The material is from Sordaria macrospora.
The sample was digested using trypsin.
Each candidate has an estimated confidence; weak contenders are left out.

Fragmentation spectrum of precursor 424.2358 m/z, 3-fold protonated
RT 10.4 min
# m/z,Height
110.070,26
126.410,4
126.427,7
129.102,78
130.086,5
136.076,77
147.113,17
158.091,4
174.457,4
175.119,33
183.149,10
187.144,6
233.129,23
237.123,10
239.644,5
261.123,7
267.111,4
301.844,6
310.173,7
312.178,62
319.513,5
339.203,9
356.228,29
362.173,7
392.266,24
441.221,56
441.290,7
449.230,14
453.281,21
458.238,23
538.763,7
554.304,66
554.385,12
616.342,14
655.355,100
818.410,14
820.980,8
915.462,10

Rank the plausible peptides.
KVGAPYTLEHR (confident)

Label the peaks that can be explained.
175.119 y1, 312.178 y2, 441.221 y3, 554.304 y4, 655.355 y5, 818.410 y6, 915.462 y7, 458.238 y7 2+, 356.228 b4, 453.281 b5, 616.342 b6, 158.091 y1-NH3, 449.230 y7-H2O 2+, 339.203 b4-NH3, 233.129 PY-CO internal, 261.123 PY internal, 267.111 EH internal, 362.173 PYT internal, 110.070 immonium H, 136.076 immonium Y

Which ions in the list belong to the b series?
b4, b5 and b6.

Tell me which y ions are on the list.
y1, y2, y3, y4, y5, y6 and y7.

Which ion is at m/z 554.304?
m/z 554.304 = y4; the last 4 residues (LEHR), charge 1+.

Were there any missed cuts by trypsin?
1, after K1.